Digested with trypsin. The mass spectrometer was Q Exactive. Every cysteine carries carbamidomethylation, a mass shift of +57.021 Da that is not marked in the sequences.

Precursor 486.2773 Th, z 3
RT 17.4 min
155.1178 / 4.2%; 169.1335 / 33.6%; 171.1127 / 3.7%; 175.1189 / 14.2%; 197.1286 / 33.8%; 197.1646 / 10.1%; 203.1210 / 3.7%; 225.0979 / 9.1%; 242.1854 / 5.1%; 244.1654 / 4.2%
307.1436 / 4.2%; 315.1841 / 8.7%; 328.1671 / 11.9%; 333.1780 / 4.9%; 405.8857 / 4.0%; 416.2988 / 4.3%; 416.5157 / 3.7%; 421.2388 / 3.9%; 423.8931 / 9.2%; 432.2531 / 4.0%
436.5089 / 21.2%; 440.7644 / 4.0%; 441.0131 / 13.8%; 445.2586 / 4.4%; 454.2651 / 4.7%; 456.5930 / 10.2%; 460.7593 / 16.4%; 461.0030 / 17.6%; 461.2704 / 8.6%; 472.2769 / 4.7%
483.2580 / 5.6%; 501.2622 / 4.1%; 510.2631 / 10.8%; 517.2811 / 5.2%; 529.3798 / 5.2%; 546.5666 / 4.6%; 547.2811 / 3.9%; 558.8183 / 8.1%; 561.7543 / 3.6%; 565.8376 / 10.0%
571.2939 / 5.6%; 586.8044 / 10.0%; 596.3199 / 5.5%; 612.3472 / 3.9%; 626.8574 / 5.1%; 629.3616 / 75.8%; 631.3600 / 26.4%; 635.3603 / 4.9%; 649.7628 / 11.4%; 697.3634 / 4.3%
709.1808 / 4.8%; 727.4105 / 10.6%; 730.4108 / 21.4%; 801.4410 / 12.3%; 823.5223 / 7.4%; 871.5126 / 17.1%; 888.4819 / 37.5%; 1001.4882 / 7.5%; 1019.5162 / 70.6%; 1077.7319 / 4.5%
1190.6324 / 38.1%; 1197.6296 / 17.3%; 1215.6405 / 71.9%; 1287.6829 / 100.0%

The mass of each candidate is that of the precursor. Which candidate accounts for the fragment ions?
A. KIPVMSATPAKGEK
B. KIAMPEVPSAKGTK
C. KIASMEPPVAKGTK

A, peptide KIPVMSATPAKGEK. Per candidate, the matched b and y ions number 12 for A, 2 for B and 2 for C.

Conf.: 0.98
Ions assigned:
  629.3616 y6+
  1215.6405 y12+
  1019.5162 y10+
  888.4819 y9+
  730.4108 y7+
  1197.6296 y12-H2O+
  801.4410 y8+
  328.1671 int(PVM)
  510.2631 y10++
  727.4105 b7+
  315.1841 y6++
  461.2704 y4+
  483.2580 int(PAKGE)
  242.1854 b2+
  333.1780 y3+
  501.2622 y10-H2O++
  405.8857 y12+++